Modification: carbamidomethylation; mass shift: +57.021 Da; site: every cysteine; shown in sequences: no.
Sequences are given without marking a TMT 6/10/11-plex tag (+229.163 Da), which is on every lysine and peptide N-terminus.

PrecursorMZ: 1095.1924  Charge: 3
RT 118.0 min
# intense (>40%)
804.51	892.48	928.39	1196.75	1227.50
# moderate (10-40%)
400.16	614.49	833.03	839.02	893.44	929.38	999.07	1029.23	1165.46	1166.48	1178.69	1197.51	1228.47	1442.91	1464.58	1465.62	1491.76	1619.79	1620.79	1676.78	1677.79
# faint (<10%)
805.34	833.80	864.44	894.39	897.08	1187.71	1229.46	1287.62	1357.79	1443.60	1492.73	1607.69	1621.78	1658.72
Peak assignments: 928.39 (y10), 1227.50 (y13 +P[Oxidation]GE), 614.49 (y13++), 1607.69 (y17), 804.51 (y17++), 833.03 (y18++ +G), 897.08 (y19++ +Q), 999.07 (y21++ +GF), 1196.75 (y25++), 1357.79 (y29++), 1442.91 (y31++ +P[Oxidation]G), 400.16 (b2 +GL), 892.48 (b8), 1287.62 (b12), 1491.76 (b14 +GF), 1619.79 (b15 +Q), 1676.78 (b16 +G), 839.02 (b16++), 1029.23 (b20++), 1178.69 (b23++ +P[Oxidation]GE), 1187.71 (y25-H2O++), 1658.72 (b16-H2O), 864.44 (a8), 893.44 (b8 M+1), 929.38 (y10 M+1), 1228.47 (y13 M+1), 1492.73 (b14 M+1), 1620.79 (b15 M+1), 1677.79 (b16 M+1)
Proposed peptide: GLP[Oxidation]GPPGAP[Oxidation]GPQGFQGPPGEP[Oxidation]GEP[Oxidation]GGSGPMGPR
Reliability: unlikely
Precursor neutral mass: 3282.555 Da

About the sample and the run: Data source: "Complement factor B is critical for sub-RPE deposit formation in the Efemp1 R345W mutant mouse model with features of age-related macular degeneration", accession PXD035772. Sample: Mus musculus. The protease used was trypsin. The instrument in this experiment was Orbitrap Fusion Lumos; ions were fragmented by CID. Low-resolution MS/MS; allow 0.5 m/z on fragment masses.